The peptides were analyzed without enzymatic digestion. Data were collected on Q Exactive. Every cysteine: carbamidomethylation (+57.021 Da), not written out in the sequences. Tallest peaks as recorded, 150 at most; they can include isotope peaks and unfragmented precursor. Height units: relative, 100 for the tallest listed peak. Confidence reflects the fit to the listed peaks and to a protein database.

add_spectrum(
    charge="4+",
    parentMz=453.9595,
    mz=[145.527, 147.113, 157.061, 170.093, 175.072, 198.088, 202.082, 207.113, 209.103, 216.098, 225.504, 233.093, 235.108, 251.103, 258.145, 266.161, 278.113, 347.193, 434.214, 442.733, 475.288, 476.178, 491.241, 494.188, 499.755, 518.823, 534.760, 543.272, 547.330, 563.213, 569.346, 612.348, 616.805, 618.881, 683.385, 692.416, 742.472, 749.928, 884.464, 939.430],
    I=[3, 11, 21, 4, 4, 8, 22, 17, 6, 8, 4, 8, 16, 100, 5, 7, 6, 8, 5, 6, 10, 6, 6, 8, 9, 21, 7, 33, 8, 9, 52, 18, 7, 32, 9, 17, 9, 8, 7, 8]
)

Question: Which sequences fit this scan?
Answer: DYNTSFSNSNAHKAEK
How sure: 0.99

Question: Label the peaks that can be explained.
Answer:
ion	m/z
a(2)	251.103
y(10) 2+	543.272
internal-SN	202.082
y(5)	612.348
internal-SF-CO	207.113
internal-SF	235.108
y(1)	147.113
y(4)	475.288
y(9) 2+	499.755
y(6)	683.385
b(5)-H2O	563.213
y(3)	347.193
internal-NT-H2O	198.088
b(4)	494.188
internal-NT	216.098
y(11) 2+	616.805
internal-HK	266.161
y(10)-NH3 2+	534.760
y(8)	884.464
b(4)-H2O	476.178
y(9)-NH3 2+	491.241
y(8) 2+	442.733
internal-YN	278.113
internal-AH	209.103
y(2)-H2O	258.145

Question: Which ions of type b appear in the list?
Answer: b4.

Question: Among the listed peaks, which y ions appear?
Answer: y1, y3, y4, y5, y6, y8, y9, y10 and y11.